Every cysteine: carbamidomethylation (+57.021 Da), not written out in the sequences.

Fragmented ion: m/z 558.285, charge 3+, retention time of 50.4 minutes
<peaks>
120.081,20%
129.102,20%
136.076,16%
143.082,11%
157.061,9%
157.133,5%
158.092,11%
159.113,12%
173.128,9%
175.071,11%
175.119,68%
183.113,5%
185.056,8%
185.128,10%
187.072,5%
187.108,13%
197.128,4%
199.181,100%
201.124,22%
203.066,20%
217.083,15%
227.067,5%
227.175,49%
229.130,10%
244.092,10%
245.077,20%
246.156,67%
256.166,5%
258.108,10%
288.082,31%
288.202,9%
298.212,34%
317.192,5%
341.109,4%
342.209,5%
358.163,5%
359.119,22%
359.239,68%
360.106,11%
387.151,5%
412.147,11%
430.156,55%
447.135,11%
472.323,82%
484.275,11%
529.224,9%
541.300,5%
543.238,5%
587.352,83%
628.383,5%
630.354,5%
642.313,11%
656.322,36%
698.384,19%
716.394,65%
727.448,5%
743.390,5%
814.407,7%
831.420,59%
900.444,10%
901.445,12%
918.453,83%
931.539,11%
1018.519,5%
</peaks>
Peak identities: 175.12 = y1 +R | 246.16 = y2 +A | 359.24 = y3 +I | 472.32 = y4 +L | 587.35 = y5 +D | 716.39 = y6 +E | 831.42 = y7 +D | 918.45 = y8 +S | 227.18 = b2 +II | 298.21 = b3 +A | 484.28 = b5 +AD | 541.30 = b6 +G | 656.32 = b7 +D | 158.09 = y1-NH3 | 229.13 = y2-NH3 | 698.38 = y6-H2O | 900.44 = y8-H2O | 199.18 = a2 | 143.08 = internal AA | 157.13 = internal IA-CO | 159.11 = internal VS-CO | 175.07 = internal SD-CO | 185.06 = internal SD-H2O | 185.13 = internal IA | 187.07 = internal AD | 187.11 = internal VS | 203.07 = internal SD | 217.08 = internal DE-CO | 227.07 = internal DE-H2O | 244.09 = internal ADG | 245.08 = internal DE | 256.17 = internal IAA | 258.11 = internal AAD | 288.08 = internal DGD | 358.16 = internal EDL | 359.12 = internal ADGD | 360.11 = internal DED | 387.15 = internal DGDV | 447.14 = internal SDED
Peptide call: IIAADGDVSDEDLIAR
Confidence: near certain, 99%
Monoisotopic mass: 1671.8315 Da; Share of listed intensity explained: 80%; Cleavages seen: 13 of 15; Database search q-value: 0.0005; Protein match: DNA gyrase subunit A (gyrA, P9WG47); Residues: 498-513; Order not fixed by the main ion series: A4-D5

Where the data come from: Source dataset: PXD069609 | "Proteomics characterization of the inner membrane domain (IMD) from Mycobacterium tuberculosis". The sample was sourced from Mycobacterium tuberculosis TBR27. Sample details: material: inner membrane domain fraction; medium: Middlebrook 7H9 with OADC. The peptides result from digestion with trypsin. The instrument used was Q Exactive.